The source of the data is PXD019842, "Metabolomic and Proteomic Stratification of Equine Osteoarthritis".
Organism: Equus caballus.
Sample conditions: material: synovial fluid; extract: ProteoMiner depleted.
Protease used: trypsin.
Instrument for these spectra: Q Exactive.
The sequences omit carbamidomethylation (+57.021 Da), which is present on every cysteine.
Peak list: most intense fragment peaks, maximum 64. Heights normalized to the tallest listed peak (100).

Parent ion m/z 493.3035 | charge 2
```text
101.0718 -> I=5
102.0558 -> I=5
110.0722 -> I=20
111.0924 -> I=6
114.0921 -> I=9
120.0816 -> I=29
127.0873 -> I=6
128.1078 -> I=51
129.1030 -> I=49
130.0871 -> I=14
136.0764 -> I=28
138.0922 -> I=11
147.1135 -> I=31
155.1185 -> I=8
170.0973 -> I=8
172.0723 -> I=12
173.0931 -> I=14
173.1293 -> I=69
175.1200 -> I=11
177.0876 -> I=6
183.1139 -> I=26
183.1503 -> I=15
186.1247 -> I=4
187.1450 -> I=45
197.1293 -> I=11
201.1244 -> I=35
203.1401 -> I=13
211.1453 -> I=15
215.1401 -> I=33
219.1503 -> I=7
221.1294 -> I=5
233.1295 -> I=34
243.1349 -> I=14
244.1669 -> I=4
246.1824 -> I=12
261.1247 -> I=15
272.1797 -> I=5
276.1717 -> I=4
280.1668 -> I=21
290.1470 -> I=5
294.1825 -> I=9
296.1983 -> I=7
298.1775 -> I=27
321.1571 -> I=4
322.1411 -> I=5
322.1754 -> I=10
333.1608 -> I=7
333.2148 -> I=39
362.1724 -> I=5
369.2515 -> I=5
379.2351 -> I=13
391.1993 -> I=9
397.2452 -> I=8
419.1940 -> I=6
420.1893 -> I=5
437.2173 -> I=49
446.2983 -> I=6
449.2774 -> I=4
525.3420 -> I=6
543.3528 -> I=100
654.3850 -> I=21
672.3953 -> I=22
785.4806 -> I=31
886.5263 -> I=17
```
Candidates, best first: {"VTLEPLSVK": "very strong"}
Modified residues: none; Chemical formula: C45H80N10O14; Error: +7.0 ppm; Share of listed intensity explained: 55%; Backbone bonds with an ion: 8 of 8; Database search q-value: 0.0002; From protein: Coagulation factor XIII A chain (F13A1, F6UZI2); Organism: Equus caballus; Precursor neutral mass: 984.592 Da
Interpreted peaks: 102.0558 = immonium E, 129.1030 = y1-H2O, 130.0871 = y1-NH3, 147.1135 = y1, 173.1293 = a2, 183.1139 = b2-H2O, 183.1503 = internal-PL-CO, 201.1244 = b2, 211.1453 = internal-PL, 215.1401 = y4-NH3^2+, 243.1349 = internal-LE, 246.1824 = y2, 272.1797 = y5^2+, 280.1668 = internal-PLS-H2O, 296.1983 = b3-H2O, 298.1775 = internal-PLS, 333.2148 = y3, 397.2452 = internal-PLSV, 446.2983 = y4, 525.3420 = y5-H2O, 543.3528 = y5, 654.3850 = y6-H2O, 672.3953 = y6, 785.4806 = y7, 886.5263 = y8